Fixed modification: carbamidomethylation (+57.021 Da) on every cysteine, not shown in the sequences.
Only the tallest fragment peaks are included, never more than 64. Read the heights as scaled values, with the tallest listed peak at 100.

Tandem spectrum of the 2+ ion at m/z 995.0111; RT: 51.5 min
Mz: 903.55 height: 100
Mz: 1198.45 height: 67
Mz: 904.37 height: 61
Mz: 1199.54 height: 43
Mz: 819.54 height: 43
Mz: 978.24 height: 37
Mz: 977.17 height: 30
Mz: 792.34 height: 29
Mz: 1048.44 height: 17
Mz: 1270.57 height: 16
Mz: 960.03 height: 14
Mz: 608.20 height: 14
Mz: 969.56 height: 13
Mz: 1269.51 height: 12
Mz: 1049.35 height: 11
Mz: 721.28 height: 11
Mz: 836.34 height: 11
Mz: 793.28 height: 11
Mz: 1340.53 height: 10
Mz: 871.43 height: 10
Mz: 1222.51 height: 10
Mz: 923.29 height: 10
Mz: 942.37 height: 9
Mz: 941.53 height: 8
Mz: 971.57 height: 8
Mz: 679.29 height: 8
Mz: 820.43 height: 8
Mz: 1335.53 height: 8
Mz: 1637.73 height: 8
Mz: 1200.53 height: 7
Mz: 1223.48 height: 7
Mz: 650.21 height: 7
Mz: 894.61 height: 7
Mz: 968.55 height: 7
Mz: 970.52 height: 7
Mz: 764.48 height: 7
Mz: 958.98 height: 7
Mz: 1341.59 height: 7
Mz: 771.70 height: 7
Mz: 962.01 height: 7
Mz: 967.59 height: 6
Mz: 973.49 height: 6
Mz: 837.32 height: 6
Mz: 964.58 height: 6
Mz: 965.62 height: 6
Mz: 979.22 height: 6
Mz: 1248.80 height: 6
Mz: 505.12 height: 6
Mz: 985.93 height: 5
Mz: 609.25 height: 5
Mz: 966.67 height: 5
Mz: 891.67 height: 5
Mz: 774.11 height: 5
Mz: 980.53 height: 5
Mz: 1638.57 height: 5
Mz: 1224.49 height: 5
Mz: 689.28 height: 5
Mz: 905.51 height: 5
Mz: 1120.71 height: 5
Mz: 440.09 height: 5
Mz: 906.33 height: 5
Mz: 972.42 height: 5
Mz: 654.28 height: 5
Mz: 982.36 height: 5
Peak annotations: 505.12 is y4 | 689.28 is y6 | 1048.44 is y10 | 1335.53 is y13 | 654.28 is b6 | 941.53 is b9 | 973.49 is y9-H2O | 923.29 is b9-H2O | 980.53 is b10-H2O | 985.93 is prec-H2O++ | 1049.35 is y10 isotope
Best match: QVDVVISTVGSSQLADQDK
Confidence: 0.90
Mods: none
Bond coverage: 4 of 18
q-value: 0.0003
Neutral mass: 1988.008 Da
Residues the ladder does not order: Q1-I6, S7-V9, G10-Q13, L14-A15, D16-K19

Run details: Peptides were produced with trypsin as the protease. The data were collected using CID fragmentation. MS2 resolution: low (0.5 m/z tolerance).